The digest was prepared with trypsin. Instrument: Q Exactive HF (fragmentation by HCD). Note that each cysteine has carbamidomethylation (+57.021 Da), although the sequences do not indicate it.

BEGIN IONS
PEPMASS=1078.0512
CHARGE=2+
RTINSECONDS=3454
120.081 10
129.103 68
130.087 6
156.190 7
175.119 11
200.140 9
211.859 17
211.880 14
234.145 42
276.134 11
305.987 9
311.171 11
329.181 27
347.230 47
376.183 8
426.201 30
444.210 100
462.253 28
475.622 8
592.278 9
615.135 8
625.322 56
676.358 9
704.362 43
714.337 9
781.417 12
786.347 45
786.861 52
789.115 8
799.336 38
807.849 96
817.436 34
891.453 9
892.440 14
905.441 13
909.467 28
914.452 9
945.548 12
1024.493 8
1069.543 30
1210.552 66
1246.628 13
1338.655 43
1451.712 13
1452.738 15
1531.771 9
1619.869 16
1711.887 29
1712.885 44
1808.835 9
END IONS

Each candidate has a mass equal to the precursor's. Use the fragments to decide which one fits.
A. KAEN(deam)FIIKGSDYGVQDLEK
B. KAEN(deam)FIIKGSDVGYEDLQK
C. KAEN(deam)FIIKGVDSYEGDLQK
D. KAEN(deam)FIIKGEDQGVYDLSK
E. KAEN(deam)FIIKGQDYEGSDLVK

Answer: D, KAEN(deam)FIIKGEDQGVYDLSK. A count of matched b and y ions gives 10 for A, 10 for B, 10 for C, 19 for D and 10 for E.

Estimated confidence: confident
Peaks accounted for:
120.081 → immonium F
129.103 → y1-H2O
130.087 → y1-NH3
200.140 → b2
234.145 → y2
311.171 → b3-H2O
329.181 → b3
347.230 → y3
426.201 → b4-H2O
444.210 → b4
462.253 → y4
625.322 → y5
704.362 → b6
781.417 → y7
817.436 → b7
891.453 → y8-H2O
892.440 → y8-NH3
905.441 → y16-NH3(2+)
909.467 → y8
945.548 → b8
1024.493 → y9
1069.543 → precursor-NH3(2+)
1210.552 → y11
1246.628 → b11
1338.655 → y12
1451.712 → y13
1711.887 → y15
1712.885 → y15 13C
1808.835 → b16